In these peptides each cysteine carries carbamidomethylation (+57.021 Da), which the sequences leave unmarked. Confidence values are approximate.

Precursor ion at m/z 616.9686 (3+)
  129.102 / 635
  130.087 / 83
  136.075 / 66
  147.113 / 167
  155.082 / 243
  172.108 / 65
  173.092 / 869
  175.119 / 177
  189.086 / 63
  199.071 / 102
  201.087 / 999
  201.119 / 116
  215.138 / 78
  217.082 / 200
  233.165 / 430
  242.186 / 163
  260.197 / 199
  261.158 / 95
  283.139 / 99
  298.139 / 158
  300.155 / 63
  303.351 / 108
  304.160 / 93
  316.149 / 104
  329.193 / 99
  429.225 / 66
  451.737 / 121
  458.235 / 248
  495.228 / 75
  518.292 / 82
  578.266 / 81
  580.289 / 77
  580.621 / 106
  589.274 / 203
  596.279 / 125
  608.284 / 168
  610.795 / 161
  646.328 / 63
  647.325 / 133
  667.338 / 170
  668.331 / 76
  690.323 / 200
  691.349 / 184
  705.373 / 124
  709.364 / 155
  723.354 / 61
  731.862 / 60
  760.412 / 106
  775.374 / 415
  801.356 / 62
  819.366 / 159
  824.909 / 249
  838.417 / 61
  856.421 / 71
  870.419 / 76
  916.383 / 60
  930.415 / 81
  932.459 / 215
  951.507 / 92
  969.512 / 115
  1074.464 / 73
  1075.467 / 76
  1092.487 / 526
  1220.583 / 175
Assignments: 147.113 [y1]; 260.197 [y2]; 647.325 [y5]; 760.412 [y6]; 932.459 [y8]; 1092.487 [y9]; 1220.583 [y10]; 610.795 [y10^2+]; 667.338 [y11^2+]; 731.862 [y12^2+]; 775.374 [y13^2+]; 824.909 [y14^2+]; 201.087 [b2]; 300.155 [b3]; 129.102 [y1-H2O]; 130.087 [y1-NH3]; 242.186 [y2-H2O]; 1075.467 [y9-NH3]; 173.092 [a2]; 189.086 [SE-CO internal]; 199.071 [SE-H2O internal]; 217.082 [SE internal]; 298.139 [EVS-H2O internal]; 316.149 [EVS internal]
Top candidate: AEVSELKCGDLEEELK
Estimated probability: 99%
Not ruled out: none
Monoisotopic mass: 1847.8823 Da; Error: +0.9 ppm; Share of listed intensity explained: 56%; Bond coverage: 11 of 15; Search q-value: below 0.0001; From protein: Tropomyosin alpha-4 chain (TPM4, P67936); Protein positions: 147-162; Protein's organism: Homo sapiens; Neutral mass: 1847.884 Da

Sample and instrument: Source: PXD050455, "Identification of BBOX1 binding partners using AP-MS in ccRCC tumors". Sample origin: Homo sapiens. The sample: material: cell-derived xenograft tumor; extract: HA-agarose immunoprecipitate, tryptic digest. The peptides come from proteins digested with trypsin. Spectra were acquired by HCD fragmentation; the instrument was Q Exactive HF.